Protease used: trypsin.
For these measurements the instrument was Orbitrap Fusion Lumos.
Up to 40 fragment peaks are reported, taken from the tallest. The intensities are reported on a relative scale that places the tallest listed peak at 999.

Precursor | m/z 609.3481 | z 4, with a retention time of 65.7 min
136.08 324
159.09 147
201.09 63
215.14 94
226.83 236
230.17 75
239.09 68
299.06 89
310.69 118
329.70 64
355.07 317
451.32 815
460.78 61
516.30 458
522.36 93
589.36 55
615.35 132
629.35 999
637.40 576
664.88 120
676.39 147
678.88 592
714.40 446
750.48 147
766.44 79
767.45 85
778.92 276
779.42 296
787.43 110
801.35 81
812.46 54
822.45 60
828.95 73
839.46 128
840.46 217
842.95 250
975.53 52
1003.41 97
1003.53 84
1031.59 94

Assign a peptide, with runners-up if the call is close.
[TMTpro]-RLNSQQPEVAEQLWK[TMTpro] (confidence 99%)

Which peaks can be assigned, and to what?
y1 = 451.32 | y2 = 637.40 | y3 = 750.48 | b6 = 1031.59 | b6^2 = 516.30 | b8^2 = 629.35 | b9^2 = 678.88 | b10^2 = 714.40 | b11^2 = 778.92 | b12^2 = 842.95 | y2-NH3^2 = 310.69 | internal-AE = 201.09 | imm(W) = 159.09 | b11^2 isotope = 779.42

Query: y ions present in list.
y1, y2 and y3.